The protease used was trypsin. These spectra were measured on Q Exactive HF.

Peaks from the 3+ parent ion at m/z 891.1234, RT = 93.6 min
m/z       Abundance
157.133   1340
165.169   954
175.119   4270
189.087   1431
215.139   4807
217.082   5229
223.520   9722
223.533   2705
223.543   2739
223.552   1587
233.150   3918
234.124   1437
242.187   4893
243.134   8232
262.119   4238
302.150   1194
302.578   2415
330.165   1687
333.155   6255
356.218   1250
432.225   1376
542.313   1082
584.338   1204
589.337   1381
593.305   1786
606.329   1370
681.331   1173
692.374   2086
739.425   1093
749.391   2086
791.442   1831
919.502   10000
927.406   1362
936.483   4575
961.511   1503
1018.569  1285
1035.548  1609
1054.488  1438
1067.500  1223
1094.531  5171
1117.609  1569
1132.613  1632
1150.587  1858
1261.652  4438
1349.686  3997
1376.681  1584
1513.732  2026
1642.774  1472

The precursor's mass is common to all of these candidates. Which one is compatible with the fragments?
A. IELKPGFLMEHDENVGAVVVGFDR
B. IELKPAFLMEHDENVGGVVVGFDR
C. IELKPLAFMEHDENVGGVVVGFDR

Option A: IELKPGFLMEHDENVGAVVVGFDR. The number of matched b and y ions is 14 for A, 7 for B and 7 for C.

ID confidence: 99%
Assigned peaks: 919.502 = y9 | 243.134 = b2 | 1094.531 = y20++ | 215.139 = a2 | 1261.652 = y12 | 175.119 = y1 | 692.374 = y6 | 1513.732 = y14 | 791.442 = y7 | 593.305 = y5 | 1132.613 = y11 | 1376.681 = y13 | 1642.774 = y15 | 1018.569 = y10 | 356.218 = b3 | 302.150 = internal PGF